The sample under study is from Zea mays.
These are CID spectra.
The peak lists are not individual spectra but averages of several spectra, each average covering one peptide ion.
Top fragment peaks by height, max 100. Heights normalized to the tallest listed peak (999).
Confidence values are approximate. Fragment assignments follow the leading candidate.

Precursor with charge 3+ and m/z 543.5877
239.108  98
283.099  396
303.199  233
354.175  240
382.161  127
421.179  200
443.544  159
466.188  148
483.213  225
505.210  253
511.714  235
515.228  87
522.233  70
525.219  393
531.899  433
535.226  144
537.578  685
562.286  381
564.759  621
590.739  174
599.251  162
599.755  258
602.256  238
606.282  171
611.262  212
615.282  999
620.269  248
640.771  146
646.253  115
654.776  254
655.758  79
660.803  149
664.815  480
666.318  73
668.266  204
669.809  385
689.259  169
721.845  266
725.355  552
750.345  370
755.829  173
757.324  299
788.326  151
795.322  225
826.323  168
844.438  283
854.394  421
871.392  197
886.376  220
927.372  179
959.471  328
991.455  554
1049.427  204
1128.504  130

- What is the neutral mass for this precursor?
  1627.741 Da, i.e. (m/z − 1.00728) × 3.

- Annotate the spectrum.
  303.199 → y3 +VGK
725.355 → y6 +YMQ
854.394 → y7 +E
991.455 → y8 +H
1128.504 → y9 +H
564.759 → y9++
615.282 → y10++ +T
664.815 → y11++ +V
443.544 → y11+++
750.345 → y13++ +GN
606.282 → y10-H2O++
283.099 → b3-H2O
483.213 → b5-H2O
620.269 → b6-H2O
757.324 → b7-H2O
886.376 → b8-H2O
1049.427 → b9-H2O
525.219 → b9-H2O++
590.739 → b10-H2O++
537.578 → p-H2O+++
239.108 → internal TH
505.210 → internal THHE
522.233 → internal YMQV

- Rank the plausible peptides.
  EGNVTHHEYMQVGK
Confidence: 99%